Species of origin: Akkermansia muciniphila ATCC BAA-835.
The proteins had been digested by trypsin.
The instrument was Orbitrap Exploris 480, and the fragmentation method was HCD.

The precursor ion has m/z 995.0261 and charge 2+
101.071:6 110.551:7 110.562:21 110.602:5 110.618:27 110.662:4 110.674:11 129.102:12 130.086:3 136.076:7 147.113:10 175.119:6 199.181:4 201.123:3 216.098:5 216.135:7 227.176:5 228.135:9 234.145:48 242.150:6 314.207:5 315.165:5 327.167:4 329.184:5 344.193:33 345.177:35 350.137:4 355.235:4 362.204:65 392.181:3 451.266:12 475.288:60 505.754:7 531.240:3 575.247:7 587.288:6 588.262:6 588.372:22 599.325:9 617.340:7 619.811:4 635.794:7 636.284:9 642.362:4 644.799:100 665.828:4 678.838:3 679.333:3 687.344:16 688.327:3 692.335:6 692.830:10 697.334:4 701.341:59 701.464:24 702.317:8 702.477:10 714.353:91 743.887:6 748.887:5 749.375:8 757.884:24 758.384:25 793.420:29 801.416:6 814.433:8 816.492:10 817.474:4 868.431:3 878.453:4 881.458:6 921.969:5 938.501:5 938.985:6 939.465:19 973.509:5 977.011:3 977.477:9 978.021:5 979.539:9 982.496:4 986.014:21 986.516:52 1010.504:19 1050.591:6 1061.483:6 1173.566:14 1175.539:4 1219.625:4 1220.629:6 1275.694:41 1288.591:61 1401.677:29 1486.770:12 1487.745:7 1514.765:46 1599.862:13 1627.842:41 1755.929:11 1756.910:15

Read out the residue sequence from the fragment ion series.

A neutral mass of 1988.038 Da follows from the precursor at m/z 995.0261 with charge 2+.

y fragments, read from the C-terminus, starting with one water and one proton (19.018):
y1 147.113: +128.095 = K
y2 234.145: +87.032 = S
y3 362.204: +128.059 = Q
y4 475.288: +113.084 = L/I
y5 588.372: +113.084 = L/I
y6 701.464: +113.092 = L/I
y7 816.492: +115.028 = D
y8 979.539: +163.047 = Y
y9 1050.591: +71.052 = A
y ion 1275.694: +225.103 = a mass that would fit P + Q
MH+ minus the last y ion: 713.35 = an unresolved gap

b series from the N-terminal end, starting value H+ (1.007):
b2 228.135: +227.128 = a mass that would fit A + R, or L/I + N, or Q + V
b3 315.165: +87.030 = S
b ion 599.325: +284.160 = a mass that would fit Q + R
b ion 714.353: +115.028 = D
b ion 868.431: +154.078 = a mass that would fit G + P
b ion 939.465: +71.034 = A
b ion 1010.504: +71.039 = A
b ion 1173.566: +163.062 = Y
b ion 1288.591: +115.025 = D
b ion 1401.677: +113.086 = L/I
b ion 1514.765: +113.088 = L/I
b ion 1627.842: +113.077 = L/I
Last b ion to whole peptide (MH+, less water): 343.19 = an unresolved gap

What the steps support is [227.128 Da]S[284.160 Da]D[154.078 Da]AAYDLLLQSK; they leave the rest open. Mass does not tell L from I, so L stands for either.

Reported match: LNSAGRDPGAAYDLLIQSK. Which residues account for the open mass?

LN accounts for the 227.128 gap (calc. 227.127).
AGR accounts for the 284.160 gap (calc. 284.160).
PG accounts for the 154.078 gap (calc. 154.074).
Whole peptide: calculated 1988.033 Da, measured 1988.038.

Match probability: 0.99
Assignments: 101.071 (imm. Q), 129.102 (y1-18), 130.086 (y1-17), 136.076 (imm. Y), 147.113 (y1), 199.181 (LL-28 internal), 216.098 (QS internal), 216.135 (y2-18), 227.176 (LL internal), 228.135 (b2), 234.145 (y2), 242.150 (IQ internal), 315.165 (b3), 329.184 (IQS internal), 344.193 (y3-18), 345.177 (y3-17), 350.137 (AYD internal), 355.235 (LIQ internal), 362.204 (y3), 392.181 (YDL internal), 475.288 (y4), 505.754 (b11^2), 575.247 (PGAAYD internal), 587.288 (b12^2), 588.372 (y5), 599.325 (b6), 635.794 (b13-18^2), 636.284 (b13-17^2), 644.799 (b13^2), 687.344 (y13-17^2), 692.335 (b14-18^2), 692.830 (b14-17^2), 697.334 (b7-17), 701.341 (b14^2), 701.464 (y6), 714.353 (b7), 748.887 (b15-18^2), 749.375 (b15-17^2), 757.884 (b15^2), 758.384 (b15^2 iso1), 793.420 (y15-18^2), 814.433 (b16^2), 816.492 (y7), 868.431 (b9), 878.453 (b17^2), 881.458 (y17^2), 921.969 (b18^2), 939.465 (b10), 979.539 (y8), 986.014 (precursor-18^2), 986.516 (precursor-17^2), 1010.504 (b11), 1050.591 (y9), 1173.566 (b12), 1275.694 (y12), 1288.591 (b13), 1401.677 (b14), 1486.770 (a15), 1514.765 (b15), 1627.842 (b16)